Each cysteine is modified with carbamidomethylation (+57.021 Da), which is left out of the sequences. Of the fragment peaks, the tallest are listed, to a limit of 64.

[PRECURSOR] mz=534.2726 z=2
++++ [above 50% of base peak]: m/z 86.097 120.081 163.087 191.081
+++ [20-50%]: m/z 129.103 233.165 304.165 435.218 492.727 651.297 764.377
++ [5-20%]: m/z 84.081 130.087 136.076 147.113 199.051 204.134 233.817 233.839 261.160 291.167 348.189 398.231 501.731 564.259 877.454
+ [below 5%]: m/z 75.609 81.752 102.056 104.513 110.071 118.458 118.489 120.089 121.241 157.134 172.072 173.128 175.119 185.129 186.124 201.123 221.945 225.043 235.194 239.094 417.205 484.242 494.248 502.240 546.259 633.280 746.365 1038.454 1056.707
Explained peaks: 147.113 = y1 +K | 204.134 = y2 +G | 291.167 = y3 +S | 348.189 = y4 +G | 435.218 = y5 +S | 564.259 = y6 +E | 651.297 = y7 +S | 764.377 = y8 +L | 877.454 = y9 +L | 191.081 = b1 +[Carbamyl]-F | 304.165 = b2 +L | 129.103 = y1-H2O | 130.087 = y1-NH3 | 186.124 = y2-H2O | 417.205 = y5-H2O | 546.259 = y6-H2O | 633.280 = y7-H2O | 746.365 = y8-H2O | 163.087 = a1 | 173.128 = int LS-CO | 201.123 = int LS | 84.081 = immonium K-NH3 | 86.097 = immonium L/I | 102.056 = immonium E | 120.081 = immonium F
Proposed sequence: [Carbamyl]-FLLSESGSGK, secure, 99%
PTMs: carbamylation on the N-terminus
Precursor mass error: +1.1 ppm
Explained intensity: 77%
Bond coverage: 9 of 9
Observed mass: 1066.531 Da
Order taken from the database: none

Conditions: Organism(s): Homo sapiens. Sample conditions: material: lung tissue; clinical group: adjacent non-tumor lung; method: label-free LC-MS/MS, Q Exactive, basic reversed-phase fractionation; fraction: bRPLC fraction 03. Proteins were digested with trypsin. The fragmentation method was HCD.